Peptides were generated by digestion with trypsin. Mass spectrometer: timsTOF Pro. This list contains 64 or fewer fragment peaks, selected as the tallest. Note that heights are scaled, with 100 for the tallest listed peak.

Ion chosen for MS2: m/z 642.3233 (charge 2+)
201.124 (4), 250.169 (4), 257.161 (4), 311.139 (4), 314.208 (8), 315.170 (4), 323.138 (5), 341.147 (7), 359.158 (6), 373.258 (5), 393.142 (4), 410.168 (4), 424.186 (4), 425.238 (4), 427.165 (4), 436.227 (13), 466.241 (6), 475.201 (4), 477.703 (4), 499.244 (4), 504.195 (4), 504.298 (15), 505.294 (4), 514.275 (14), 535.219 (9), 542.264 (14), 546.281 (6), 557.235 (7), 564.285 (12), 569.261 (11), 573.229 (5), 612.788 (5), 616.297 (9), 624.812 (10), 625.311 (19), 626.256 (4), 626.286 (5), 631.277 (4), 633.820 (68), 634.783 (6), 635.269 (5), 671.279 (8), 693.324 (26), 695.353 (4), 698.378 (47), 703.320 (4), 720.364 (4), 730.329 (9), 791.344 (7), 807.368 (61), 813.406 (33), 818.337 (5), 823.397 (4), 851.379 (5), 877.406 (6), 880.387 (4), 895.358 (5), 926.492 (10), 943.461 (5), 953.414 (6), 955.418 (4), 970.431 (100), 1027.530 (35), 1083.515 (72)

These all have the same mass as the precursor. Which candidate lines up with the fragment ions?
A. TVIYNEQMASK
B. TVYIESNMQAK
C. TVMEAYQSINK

A
b and y ions with a match: 10 for A, 4 for B and 3 for C.

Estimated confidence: 0.99
Assignments: {"b2": 201.124, "b3": 314.208, "y4": 436.227, "internal YNEQ": 535.219, "y9++": 542.264, "y5": 564.285, "y6": 693.324, "b6": 720.364, "y7": 807.368, "y8-NH3": 953.414, "y8": 970.431, "y9": 1083.515}